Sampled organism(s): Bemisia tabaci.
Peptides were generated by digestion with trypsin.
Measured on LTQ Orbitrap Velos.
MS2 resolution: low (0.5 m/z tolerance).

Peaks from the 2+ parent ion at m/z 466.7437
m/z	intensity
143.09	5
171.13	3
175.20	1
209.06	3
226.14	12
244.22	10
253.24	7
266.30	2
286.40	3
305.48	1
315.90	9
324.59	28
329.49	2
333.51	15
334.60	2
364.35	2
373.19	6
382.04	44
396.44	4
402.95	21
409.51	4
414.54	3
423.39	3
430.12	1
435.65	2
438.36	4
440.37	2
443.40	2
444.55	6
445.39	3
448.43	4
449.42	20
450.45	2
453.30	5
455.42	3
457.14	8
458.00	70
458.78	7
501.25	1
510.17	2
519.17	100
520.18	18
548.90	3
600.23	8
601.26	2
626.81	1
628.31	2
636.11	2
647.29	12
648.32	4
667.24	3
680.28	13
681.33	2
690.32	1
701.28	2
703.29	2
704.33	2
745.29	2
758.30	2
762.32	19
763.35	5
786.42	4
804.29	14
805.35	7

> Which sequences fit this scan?
1. GLDKGETGR 0.99

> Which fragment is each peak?
y5+ 519.17; prec-H2O++ 458.00; y7++ 382.04; y6++ 324.59; y7+ 762.32; y5+ isotope 520.18; y6+ 647.29; b6+ 600.23; y7+ isotope 763.35; a2+ 143.09; b5-H2O+ 453.30; y8++ 438.36; y6+ isotope 648.32; b2+ 171.13; y7-NH3+ 745.29; b6+ isotope 601.26; b7+ 701.28; b8+ 758.30

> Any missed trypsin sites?
Missed cleavage count: 1; located after K4.

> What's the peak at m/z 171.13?
The ion b2+ gives the peak at m/z 171.13; it corresponds to the first 2 residues (GL), charge 1+.

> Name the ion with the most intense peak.
The ion at m/z 519.17 is y5+, corresponding to the last 5 residues (GETGR), charge 1+.

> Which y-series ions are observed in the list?
y5, y6, y7 and y8.